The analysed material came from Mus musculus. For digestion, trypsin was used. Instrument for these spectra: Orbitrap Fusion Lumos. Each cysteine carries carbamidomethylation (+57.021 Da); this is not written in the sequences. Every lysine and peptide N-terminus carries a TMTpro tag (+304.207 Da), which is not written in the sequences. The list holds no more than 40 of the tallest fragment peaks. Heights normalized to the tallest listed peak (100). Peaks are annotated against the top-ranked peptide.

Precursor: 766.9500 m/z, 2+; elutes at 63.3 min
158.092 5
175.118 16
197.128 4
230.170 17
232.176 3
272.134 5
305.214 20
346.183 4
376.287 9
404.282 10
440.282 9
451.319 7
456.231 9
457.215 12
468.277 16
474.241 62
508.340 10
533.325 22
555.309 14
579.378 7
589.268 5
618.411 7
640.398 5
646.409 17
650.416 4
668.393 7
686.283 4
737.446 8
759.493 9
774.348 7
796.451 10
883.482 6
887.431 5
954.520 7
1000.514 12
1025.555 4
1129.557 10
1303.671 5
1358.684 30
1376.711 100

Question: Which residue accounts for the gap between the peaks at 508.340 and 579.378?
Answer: Between the peaks lies a gap of 71.038, matching alanine (A), for which the residue mass is 71.037.

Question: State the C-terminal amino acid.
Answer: Residue: lysine (K).

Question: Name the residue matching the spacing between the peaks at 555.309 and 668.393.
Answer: It works out to 113.084, which fits leucine or isoleucine (L/I) (residue mass 113.084).

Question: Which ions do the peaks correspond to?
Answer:
y(1): 451.319
y(2): 508.340
y(3): 579.378
y(4): 650.416
y(5): 737.446
b(1): 468.277
b(2): 555.309
b(3): 668.393
b(4): 796.451
b(5): 883.482
b(6): 954.520
b(7): 1025.555
a(1): 440.282
a(3): 640.398
tag ion: 305.214

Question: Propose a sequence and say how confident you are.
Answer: YSLQSAAGK (0.99)
Probable second peptide in the scan: VEIIANDQGNR/2 at m/z 766.92, with y(1) 175.118, y(3) 346.183, y(4) 474.241, b(2) 533.325, y(5) 589.268, b(3) 646.409, b(4) 759.493, y(7) 774.348, y(8) 887.431, y(9) 1000.514, y(10) 1129.557